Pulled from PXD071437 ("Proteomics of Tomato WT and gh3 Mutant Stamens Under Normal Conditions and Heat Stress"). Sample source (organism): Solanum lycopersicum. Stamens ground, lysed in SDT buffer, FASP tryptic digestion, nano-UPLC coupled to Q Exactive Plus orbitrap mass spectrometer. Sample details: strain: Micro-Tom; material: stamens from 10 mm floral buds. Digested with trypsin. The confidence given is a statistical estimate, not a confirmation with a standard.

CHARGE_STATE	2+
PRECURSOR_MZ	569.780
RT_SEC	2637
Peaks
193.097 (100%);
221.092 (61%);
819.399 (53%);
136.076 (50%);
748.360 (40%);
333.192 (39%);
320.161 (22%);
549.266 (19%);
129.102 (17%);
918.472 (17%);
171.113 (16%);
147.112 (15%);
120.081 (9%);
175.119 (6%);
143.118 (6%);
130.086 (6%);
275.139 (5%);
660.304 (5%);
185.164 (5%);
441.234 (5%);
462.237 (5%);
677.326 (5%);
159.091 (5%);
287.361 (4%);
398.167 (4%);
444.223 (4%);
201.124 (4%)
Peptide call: GYVAAQSEWK (99%)
Protein match: UBC core domain-containing protein (A0A3Q7FVV8); Measured neutral mass: 1137.545 Da
Ions assigned:
y1+	147.112
y2+	333.192
y4+	549.266
y6+	748.360
y7+	819.399
y8+	918.472
b2+	221.092
b3+	320.161
b5+	462.237
b7+	677.326
y1-H2O+	129.102
y1-NH3+	130.086
b5-H2O+	444.223
b7-NH3+	660.304
a2+	193.097
internal-VA-CO	143.118
internal-VA	171.113
immonium Y	136.076
immonium W	159.091